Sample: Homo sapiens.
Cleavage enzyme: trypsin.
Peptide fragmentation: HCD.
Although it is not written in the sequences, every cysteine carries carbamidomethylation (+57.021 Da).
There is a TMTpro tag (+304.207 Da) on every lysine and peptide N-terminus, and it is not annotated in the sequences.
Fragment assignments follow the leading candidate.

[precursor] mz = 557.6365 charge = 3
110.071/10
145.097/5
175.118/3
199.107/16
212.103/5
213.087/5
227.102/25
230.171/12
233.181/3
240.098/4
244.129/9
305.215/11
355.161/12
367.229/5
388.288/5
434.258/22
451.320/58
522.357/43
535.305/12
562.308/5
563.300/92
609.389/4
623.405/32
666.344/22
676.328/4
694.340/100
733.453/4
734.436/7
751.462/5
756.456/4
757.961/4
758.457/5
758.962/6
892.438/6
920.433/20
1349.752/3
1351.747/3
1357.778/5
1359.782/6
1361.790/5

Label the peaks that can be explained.
694.340: b3, 563.300: b2, 451.320: y1, 522.357: y2, 623.405: y3, 227.102: int. PE, 434.258: b1, 666.344: a3, 920.433: b5, 199.107: int. PE-CO, 355.161: int. PEQ, 535.305: a2, 305.215: tag ion, 734.436: y4-NH3, 892.438: a5, 751.462: y4, 367.229: y4-H2O++, 676.328: b3-H2O, 733.453: y4-H2O

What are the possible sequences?
EEMPEQTAK
Match probability: 0.99

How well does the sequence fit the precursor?
The calculated value is m/z 557.6353, and the resulting error is +2.1 ppm.